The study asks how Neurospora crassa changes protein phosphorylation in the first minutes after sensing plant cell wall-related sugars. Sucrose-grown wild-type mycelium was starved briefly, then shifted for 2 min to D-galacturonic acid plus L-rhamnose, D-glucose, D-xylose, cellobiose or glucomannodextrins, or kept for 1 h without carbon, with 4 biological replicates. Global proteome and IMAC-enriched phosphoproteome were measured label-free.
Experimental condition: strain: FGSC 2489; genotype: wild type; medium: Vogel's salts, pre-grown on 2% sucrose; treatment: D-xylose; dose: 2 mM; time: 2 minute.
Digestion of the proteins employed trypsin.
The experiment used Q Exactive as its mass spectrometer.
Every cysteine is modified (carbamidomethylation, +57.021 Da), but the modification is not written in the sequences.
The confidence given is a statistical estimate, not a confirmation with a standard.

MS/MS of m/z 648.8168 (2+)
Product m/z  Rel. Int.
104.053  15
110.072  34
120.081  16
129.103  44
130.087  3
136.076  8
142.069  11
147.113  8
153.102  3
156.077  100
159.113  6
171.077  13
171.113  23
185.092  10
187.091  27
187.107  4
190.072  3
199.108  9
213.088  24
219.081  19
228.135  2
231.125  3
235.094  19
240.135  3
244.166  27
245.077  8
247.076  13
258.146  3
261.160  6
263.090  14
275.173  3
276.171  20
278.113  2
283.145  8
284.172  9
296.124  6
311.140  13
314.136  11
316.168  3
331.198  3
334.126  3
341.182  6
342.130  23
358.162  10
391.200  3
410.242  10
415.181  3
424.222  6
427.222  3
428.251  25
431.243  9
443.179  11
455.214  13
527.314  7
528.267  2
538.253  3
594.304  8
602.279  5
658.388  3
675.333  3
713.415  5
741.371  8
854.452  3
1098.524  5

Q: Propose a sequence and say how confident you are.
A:
1) TPDELFYFKH (almost certain, 99%)

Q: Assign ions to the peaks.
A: 156.077 (y1 +H), 284.172 (y2 +K), 431.243 (y3 +F), 594.304 (y4 +Y), 741.371 (y5 +F), 854.452 (y6 +L), 1098.524 (y8 +DE), 199.108 (b2 +TP), 314.136 (b3 +D), 443.179 (b4 +E), 296.124 (b3-H2O), 538.253 (b5-H2O), 171.113 (a2), 415.181 (a4), 342.130 (internal-PDE), 358.162 (internal-DEL), 424.222 (internal-LFY), 455.214 (internal-PDEL), 602.279 (internal-PDELF), 110.072 (imm(H)), 120.081 (imm(F)), 136.076 (imm(Y))

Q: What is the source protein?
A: Pyruvate dehydrogenase E1 component subunit alpha (ace-2, Q7RYJ2), residues 408 to 417.

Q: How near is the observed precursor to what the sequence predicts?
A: m/z calculated: 648.8166. Resulting error: +0.3 ppm.